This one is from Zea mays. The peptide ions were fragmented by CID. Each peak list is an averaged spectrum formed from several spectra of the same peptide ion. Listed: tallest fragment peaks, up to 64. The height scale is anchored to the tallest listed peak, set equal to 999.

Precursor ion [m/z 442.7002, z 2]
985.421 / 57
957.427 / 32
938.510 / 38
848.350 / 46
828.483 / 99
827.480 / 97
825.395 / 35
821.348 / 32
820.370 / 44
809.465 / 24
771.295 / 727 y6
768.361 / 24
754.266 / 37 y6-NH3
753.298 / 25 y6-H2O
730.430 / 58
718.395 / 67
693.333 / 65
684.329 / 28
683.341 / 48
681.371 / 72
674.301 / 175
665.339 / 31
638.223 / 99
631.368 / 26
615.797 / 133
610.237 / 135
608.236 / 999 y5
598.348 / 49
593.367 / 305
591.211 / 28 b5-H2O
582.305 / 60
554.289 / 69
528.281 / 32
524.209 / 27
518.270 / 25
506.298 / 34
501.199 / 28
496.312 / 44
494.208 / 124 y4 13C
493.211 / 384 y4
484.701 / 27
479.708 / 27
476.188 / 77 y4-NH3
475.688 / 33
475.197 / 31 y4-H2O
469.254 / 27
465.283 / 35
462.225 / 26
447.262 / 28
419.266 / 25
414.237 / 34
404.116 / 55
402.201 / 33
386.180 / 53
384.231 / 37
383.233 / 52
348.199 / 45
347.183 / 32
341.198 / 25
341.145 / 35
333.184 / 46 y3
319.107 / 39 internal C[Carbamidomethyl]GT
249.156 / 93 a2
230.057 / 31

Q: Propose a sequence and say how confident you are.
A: LYDC[Carbamidomethyl]GTR (very high, 99%)

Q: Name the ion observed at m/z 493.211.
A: Peak m/z 493.211 -> y4: the last 4 residues (CGTR), charge 1+.

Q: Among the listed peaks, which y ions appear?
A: y3, y4, y5 and y6.

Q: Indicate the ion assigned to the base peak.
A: The ion at m/z 608.236 is y5, corresponding to the last 5 residues (DCGTR), charge 1+.